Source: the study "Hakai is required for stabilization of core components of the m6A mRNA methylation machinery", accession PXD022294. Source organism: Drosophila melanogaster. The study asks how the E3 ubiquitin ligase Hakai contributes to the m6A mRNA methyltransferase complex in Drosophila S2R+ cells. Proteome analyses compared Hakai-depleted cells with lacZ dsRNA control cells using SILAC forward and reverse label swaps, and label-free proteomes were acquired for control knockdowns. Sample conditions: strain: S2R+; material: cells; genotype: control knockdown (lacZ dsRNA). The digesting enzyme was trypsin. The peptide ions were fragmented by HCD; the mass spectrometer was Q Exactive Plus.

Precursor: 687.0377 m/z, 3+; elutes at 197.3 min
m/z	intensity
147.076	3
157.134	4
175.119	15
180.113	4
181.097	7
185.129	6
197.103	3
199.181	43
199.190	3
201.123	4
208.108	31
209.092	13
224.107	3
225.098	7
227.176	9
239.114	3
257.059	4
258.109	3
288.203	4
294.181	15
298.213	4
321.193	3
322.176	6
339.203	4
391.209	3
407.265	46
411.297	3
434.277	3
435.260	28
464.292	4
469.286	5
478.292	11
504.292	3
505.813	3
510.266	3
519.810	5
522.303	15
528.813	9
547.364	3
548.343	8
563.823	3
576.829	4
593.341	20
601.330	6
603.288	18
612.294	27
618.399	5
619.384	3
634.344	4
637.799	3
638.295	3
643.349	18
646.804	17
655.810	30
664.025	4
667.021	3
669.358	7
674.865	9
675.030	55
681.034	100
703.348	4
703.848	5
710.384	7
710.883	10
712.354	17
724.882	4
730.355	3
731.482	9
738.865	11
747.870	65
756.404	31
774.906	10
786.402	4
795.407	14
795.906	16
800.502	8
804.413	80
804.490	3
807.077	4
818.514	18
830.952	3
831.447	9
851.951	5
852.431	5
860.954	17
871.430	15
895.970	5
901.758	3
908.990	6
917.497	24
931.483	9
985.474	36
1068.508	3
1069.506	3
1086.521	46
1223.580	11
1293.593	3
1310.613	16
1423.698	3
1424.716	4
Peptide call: QPLILALSHTNDYASFIR (prob. 0.99)
Chemical formula: C94H147N25O27 | Share of listed intensity explained: 76% | Backbone bonds with an ion: 15 of 17 | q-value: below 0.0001 | From protein: Leucine-rich PPR motif-containing protein, mitochondrial (bsf, Q9VJ86) | Organism: Drosophila melanogaster | Residues the ladder does not order: Q1-P2, S15-F16
What each peak is: 157.134 int. LA-CO, 175.119 y1, 185.129 int. LA, 197.103 int. SH-CO, 199.181 int. LI-CO, 201.123 int. LS, 208.108 b2-H2O, 209.092 b2-NH3, 225.098 int. SH, 227.176 int. LI, 239.114 int. HT, 288.203 y2, 298.213 int. ILA, 321.193 b3-H2O, 322.176 b3-NH3, 339.203 b3, 411.297 int. LILA, 434.277 b4-H2O, 435.260 b4-NH3, 478.292 b9-H2O++, 504.292 y4-H2O, 522.303 y4, 528.813 b10-H2O++, 547.364 b5-H2O, 548.343 b5-NH3, 593.341 y5, 603.288 y10-H2O++, 612.294 y10++, 618.399 b6-H2O, 619.384 b6-NH3, 643.349 b12-H2O++, 646.804 y11-H2O++, 655.810 y11++, 681.034 p-H2O+++, 703.348 y12-H2O++, 703.848 y12-H2O++ isotope, 712.354 y12++, 724.882 b13-H2O++, 731.482 b7-H2O, 738.865 y13-H2O++, 747.870 y13++, 756.404 y6, 795.407 y14-H2O++, 795.906 y14-NH3++, 804.413 y14++, 818.514 b8-H2O, 851.951 y15-H2O++, 860.954 y15++, 871.430 y7, 908.990 y16-NH3++, 917.497 y16++, 985.474 y8, 1068.508 y9-H2O, 1069.506 y9-H2O isotope, 1086.521 y9, 1223.580 y10, 1293.593 y11-NH3, 1310.613 y11, 1423.698 y12